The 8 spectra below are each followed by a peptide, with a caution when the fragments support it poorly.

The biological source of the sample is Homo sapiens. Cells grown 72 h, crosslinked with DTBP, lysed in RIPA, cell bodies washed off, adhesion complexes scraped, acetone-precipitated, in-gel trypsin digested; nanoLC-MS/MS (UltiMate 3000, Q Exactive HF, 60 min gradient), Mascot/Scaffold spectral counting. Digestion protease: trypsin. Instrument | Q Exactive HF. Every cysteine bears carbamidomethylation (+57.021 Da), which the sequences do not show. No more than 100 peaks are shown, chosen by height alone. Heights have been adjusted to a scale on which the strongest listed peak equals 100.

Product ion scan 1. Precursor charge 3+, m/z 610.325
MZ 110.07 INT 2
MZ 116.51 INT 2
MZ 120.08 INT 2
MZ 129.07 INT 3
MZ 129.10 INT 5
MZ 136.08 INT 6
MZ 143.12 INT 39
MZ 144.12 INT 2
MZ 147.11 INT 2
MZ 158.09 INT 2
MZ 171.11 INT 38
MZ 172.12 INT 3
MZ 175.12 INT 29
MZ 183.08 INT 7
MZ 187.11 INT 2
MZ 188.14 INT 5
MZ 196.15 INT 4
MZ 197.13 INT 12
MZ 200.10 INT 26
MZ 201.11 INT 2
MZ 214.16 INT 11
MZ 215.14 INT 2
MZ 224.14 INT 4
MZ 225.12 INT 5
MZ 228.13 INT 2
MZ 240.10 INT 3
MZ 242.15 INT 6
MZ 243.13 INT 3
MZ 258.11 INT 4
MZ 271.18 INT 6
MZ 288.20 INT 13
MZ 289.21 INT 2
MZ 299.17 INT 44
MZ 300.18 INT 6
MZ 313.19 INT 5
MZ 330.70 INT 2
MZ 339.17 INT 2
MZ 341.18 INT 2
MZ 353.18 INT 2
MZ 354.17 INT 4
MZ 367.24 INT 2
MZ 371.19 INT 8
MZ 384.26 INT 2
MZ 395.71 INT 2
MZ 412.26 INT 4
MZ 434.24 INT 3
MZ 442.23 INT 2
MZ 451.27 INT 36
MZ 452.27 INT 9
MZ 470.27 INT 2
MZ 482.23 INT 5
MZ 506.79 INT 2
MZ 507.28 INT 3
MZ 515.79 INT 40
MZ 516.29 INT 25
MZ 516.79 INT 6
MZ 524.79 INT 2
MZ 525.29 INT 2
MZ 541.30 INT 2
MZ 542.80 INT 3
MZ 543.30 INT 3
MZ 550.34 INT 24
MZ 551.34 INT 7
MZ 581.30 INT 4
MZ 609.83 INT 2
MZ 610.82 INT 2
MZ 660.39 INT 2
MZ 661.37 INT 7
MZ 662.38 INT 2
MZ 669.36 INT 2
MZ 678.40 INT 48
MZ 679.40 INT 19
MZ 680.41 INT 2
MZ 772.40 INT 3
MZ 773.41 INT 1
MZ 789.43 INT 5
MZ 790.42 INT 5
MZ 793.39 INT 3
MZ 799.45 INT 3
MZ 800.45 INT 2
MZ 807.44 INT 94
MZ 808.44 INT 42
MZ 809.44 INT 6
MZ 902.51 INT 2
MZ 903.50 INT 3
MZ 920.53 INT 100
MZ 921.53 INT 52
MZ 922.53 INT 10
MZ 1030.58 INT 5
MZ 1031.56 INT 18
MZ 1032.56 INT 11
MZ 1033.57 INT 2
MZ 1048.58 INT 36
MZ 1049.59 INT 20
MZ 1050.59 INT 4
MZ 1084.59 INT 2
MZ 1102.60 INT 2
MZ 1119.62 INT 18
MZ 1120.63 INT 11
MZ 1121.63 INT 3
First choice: none found

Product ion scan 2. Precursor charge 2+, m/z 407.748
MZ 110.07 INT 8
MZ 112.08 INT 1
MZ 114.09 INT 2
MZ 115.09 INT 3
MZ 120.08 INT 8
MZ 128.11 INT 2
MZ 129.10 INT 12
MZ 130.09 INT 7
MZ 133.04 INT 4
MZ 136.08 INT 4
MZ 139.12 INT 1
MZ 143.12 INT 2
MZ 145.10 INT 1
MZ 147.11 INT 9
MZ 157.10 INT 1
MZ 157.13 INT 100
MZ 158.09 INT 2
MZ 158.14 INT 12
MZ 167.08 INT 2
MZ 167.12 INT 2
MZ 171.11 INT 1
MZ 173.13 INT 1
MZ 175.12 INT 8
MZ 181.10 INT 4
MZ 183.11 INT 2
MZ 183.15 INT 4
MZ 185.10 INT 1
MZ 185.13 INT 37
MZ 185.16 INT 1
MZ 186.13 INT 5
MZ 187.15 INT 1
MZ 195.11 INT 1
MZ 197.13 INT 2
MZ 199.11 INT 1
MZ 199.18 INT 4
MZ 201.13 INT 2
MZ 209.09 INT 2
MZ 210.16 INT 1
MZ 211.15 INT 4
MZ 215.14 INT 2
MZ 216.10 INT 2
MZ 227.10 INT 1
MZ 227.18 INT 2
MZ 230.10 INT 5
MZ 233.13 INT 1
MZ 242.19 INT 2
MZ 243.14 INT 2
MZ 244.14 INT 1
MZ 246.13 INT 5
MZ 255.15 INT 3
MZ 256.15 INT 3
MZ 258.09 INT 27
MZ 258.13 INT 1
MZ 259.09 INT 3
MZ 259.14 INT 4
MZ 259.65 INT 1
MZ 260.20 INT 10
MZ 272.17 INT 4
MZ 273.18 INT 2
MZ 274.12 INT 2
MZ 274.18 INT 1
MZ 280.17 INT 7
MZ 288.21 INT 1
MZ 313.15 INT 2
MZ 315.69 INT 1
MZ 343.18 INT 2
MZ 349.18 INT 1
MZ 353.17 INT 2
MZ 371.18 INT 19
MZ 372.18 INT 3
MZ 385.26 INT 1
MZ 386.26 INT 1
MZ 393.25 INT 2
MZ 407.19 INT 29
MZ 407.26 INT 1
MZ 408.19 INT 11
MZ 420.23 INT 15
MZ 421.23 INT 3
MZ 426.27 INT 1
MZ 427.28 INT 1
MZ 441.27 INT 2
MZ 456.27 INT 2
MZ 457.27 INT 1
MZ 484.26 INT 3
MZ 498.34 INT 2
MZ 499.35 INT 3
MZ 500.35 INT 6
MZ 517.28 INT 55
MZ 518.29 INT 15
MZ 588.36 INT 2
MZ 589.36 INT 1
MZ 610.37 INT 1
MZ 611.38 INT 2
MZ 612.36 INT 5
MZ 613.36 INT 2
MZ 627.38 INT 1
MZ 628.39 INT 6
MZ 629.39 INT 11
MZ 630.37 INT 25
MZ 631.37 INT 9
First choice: AILPCIK, tentative, 40%; alternatively AIIPCIK, tentative, 40%
Peak identities, taking the likeliest candidate:
147.11 y1
260.20 y2
420.23 y3
517.28 y4
259.14 y4^2
630.37 y5
315.69 y5^2
185.13 b2
129.10 y1-18
130.09 y1-17
242.19 y2-18
167.12 b2-18
157.13 a2
183.15 LP-28 internal
199.18 IL-28 internal
211.15 LP internal
227.18 IL internal
230.10 PC-28 internal
246.13 CI-28 internal
258.09 PC internal
274.12 CI internal
371.18 LPC internal
484.26 ILPC internal
133.04 immonium C(cam)
158.14 a2 iso1
186.13 b2 iso1
259.09 PC internal iso1
259.65 y4^2 iso1
372.18 LPC internal iso1
421.23 y3 iso1
518.29 y4 iso1
631.37 y5 iso1

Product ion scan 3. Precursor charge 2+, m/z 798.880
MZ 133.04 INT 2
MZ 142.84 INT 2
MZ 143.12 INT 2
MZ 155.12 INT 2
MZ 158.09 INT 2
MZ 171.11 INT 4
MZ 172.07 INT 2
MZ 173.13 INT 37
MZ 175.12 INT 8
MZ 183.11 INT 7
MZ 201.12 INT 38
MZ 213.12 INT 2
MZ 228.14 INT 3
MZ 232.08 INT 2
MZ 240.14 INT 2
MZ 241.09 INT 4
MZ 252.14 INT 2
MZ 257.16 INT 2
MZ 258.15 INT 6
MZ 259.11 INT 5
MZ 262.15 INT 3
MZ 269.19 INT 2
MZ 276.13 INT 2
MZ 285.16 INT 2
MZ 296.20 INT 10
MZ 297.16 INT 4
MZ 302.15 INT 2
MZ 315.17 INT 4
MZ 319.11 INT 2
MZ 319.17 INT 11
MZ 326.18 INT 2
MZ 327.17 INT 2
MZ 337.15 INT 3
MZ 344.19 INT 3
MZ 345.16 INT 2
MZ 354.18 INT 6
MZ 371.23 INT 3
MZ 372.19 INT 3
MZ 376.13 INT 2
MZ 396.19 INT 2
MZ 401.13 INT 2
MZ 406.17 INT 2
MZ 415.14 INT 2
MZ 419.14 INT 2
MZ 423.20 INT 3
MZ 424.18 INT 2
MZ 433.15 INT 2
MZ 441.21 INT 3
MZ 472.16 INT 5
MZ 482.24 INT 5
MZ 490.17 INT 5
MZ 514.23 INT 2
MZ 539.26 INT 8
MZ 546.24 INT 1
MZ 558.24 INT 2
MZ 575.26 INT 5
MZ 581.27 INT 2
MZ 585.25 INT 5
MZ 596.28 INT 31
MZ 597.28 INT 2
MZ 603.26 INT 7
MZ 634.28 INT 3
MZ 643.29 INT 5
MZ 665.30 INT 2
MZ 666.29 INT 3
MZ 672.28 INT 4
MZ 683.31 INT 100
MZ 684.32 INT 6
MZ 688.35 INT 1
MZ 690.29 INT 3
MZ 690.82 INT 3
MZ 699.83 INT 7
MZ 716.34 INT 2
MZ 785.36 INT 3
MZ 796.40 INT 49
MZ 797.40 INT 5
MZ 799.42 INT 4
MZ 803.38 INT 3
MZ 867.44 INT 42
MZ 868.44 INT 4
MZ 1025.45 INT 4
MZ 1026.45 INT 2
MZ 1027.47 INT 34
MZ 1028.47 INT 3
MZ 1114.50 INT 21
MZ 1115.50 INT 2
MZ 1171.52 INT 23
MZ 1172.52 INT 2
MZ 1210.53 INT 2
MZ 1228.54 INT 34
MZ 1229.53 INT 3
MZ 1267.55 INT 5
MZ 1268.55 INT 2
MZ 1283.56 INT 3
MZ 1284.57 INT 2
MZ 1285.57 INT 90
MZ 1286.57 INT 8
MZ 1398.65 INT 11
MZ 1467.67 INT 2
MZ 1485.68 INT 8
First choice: unassigned

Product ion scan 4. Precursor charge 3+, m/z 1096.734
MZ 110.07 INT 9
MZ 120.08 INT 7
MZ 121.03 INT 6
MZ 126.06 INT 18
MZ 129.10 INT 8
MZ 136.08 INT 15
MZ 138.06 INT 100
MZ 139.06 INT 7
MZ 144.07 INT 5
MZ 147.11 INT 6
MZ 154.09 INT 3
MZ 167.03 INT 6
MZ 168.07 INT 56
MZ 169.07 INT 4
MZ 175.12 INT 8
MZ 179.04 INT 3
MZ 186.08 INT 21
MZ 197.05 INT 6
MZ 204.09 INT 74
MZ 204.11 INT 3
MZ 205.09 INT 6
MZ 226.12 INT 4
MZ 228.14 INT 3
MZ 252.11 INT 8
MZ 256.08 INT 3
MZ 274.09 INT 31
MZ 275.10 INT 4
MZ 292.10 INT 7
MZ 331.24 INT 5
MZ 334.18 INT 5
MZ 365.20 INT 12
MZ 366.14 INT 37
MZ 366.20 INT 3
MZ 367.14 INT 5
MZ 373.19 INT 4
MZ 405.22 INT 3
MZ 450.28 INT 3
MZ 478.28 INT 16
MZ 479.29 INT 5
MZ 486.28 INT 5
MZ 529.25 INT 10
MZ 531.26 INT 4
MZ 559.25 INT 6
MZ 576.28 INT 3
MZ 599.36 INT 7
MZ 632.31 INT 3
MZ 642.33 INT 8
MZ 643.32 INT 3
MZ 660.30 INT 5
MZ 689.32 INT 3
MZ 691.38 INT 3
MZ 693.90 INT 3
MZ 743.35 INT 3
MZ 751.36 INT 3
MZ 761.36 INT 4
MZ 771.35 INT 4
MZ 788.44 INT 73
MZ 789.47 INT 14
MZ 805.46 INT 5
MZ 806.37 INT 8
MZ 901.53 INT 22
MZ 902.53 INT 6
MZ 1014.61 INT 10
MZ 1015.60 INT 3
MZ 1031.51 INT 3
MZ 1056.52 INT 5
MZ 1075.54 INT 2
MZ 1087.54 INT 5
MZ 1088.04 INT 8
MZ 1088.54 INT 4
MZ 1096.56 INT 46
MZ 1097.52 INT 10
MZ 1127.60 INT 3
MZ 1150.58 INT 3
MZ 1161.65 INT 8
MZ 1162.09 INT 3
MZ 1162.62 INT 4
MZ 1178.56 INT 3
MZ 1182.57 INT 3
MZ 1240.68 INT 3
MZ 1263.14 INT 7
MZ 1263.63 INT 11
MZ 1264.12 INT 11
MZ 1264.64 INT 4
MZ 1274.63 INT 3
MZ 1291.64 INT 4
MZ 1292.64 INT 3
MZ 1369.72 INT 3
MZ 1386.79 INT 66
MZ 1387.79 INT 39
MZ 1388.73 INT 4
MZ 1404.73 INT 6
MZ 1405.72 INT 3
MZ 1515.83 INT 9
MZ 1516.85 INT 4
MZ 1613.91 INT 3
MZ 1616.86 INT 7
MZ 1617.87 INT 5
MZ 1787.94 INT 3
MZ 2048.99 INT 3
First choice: no reliable match

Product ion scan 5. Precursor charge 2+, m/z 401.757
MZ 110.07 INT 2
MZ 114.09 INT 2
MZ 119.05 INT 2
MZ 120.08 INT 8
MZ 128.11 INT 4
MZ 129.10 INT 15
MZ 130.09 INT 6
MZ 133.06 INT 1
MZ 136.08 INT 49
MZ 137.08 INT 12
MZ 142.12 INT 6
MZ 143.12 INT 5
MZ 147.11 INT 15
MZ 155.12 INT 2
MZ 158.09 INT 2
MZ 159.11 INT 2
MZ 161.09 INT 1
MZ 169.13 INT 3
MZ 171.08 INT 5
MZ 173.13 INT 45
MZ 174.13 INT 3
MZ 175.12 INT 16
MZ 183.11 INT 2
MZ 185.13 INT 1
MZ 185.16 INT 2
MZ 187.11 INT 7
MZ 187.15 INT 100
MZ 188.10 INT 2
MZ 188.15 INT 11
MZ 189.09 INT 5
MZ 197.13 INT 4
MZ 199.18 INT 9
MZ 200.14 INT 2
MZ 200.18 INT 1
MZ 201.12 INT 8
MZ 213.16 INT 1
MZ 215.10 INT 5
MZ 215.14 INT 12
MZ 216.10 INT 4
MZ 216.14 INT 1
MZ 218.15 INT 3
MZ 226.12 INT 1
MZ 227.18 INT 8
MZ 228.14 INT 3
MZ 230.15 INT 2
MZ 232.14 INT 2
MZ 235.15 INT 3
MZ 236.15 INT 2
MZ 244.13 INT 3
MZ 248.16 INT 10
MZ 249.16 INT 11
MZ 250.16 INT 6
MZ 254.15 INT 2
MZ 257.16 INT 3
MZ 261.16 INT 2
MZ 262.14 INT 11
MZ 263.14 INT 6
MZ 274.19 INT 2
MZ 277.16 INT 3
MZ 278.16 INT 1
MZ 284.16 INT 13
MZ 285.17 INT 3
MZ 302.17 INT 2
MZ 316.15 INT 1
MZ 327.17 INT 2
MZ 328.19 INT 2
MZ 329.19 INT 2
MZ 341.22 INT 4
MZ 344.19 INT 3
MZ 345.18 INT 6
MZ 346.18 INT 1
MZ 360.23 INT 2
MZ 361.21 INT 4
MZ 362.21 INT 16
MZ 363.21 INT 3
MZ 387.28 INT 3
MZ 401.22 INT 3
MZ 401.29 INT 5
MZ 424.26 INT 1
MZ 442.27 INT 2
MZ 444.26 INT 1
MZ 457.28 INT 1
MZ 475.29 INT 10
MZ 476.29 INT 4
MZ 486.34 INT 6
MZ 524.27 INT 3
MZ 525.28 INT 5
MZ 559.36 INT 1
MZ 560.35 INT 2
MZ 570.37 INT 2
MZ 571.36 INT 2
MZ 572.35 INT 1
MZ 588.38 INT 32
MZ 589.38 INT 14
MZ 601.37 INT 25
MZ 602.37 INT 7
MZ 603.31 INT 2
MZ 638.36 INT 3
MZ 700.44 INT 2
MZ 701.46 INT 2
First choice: TILLNTK, good, 95%
Calculated mass: 801.4960 Da
Explained intensity: 41%
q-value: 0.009
Peak identities:
147.11 y1
248.16 y2
362.21 y3
475.29 y4
588.38 y5
701.46 y6
215.14 b2
129.10 y1-18
130.09 y1-17
230.15 y2-18
344.19 y3-18
345.18 y3-17
457.28 y4-18
570.37 y5-18
197.13 b2-18
187.15 a2
341.22 LLN internal
442.27 LLNT internal
188.15 a2 iso1
216.14 b2 iso1
346.18 y3-17 iso1
363.21 y3 iso1
476.29 y4 iso1
589.38 y5 iso1

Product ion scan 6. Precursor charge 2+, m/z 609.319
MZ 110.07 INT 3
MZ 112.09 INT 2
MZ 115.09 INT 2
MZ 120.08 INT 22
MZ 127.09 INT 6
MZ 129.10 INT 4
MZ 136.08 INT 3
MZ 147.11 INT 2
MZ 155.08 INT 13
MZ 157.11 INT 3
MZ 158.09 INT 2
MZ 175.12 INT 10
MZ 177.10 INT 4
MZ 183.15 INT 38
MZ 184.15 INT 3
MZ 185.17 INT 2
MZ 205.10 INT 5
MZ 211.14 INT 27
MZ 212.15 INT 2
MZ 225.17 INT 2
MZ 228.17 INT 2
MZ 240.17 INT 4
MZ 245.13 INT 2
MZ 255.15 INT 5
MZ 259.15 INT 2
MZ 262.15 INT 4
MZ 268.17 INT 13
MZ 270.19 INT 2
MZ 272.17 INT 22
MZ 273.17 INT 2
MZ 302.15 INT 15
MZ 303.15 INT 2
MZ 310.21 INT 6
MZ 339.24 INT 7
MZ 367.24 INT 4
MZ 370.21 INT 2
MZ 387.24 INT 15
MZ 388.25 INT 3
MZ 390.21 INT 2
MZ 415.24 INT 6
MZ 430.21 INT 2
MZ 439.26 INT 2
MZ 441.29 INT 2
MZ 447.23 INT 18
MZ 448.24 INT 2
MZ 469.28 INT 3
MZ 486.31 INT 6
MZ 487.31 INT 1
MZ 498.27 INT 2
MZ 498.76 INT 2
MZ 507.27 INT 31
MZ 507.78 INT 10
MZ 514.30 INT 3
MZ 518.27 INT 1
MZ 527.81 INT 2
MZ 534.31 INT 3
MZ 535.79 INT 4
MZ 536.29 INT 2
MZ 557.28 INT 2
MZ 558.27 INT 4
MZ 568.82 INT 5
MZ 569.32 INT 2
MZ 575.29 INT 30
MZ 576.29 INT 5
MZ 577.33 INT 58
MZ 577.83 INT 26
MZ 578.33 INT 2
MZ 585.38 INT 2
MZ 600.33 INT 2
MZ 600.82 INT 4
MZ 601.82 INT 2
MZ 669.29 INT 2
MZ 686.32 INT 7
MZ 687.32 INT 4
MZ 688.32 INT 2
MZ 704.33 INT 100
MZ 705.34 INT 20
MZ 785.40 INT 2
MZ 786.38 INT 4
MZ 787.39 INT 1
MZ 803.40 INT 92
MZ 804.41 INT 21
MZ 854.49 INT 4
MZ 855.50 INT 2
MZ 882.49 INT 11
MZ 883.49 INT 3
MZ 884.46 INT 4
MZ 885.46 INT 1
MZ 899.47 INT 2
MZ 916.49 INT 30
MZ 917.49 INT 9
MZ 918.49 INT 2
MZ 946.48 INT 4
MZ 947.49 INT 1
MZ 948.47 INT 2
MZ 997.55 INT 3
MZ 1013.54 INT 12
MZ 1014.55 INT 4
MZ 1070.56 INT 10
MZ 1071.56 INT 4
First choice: not identified

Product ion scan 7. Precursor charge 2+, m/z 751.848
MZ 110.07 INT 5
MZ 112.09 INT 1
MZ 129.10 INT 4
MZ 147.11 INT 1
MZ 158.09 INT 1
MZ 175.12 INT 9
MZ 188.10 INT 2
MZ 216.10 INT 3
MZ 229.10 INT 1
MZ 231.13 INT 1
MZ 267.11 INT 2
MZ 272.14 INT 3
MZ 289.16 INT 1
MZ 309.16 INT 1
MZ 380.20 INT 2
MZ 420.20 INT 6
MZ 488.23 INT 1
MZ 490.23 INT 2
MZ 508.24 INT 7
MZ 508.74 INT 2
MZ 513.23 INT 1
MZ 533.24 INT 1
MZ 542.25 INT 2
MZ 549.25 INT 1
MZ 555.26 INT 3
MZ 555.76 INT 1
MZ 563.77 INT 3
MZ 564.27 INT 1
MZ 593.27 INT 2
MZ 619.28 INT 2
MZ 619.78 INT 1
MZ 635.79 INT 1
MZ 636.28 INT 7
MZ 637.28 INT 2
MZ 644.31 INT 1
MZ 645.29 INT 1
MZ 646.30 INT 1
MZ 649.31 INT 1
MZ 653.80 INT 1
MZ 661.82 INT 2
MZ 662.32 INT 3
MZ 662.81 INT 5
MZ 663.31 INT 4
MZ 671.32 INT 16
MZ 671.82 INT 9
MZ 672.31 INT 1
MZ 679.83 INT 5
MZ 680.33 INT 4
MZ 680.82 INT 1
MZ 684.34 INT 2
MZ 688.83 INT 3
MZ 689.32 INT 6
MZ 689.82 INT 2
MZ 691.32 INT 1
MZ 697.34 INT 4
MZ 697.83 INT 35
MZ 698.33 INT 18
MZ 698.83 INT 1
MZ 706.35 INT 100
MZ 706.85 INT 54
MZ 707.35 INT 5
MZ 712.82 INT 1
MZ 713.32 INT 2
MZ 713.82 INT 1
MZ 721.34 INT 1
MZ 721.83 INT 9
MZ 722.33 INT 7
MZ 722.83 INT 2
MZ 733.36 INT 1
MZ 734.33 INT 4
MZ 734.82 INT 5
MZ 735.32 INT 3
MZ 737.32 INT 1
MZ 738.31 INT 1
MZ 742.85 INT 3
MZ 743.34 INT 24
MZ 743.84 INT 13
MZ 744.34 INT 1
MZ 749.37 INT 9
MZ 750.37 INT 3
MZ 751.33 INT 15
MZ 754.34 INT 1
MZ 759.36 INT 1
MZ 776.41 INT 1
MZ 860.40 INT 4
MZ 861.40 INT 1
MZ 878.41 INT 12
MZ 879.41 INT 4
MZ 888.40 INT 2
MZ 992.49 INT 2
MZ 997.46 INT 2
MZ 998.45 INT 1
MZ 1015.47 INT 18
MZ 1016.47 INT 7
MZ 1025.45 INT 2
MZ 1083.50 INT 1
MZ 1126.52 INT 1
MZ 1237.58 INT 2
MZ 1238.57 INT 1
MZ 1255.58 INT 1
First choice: not identified

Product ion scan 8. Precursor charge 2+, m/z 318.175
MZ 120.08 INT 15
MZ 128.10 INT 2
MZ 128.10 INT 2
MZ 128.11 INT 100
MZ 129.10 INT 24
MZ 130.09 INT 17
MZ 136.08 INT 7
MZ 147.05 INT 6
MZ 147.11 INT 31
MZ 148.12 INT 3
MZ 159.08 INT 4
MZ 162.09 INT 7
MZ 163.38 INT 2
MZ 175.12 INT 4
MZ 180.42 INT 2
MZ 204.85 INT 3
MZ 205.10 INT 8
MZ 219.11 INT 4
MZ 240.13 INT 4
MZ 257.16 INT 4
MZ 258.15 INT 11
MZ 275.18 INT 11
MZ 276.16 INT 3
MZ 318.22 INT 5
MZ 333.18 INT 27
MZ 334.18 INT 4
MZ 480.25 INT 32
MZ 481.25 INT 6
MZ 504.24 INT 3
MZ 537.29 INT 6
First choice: not identified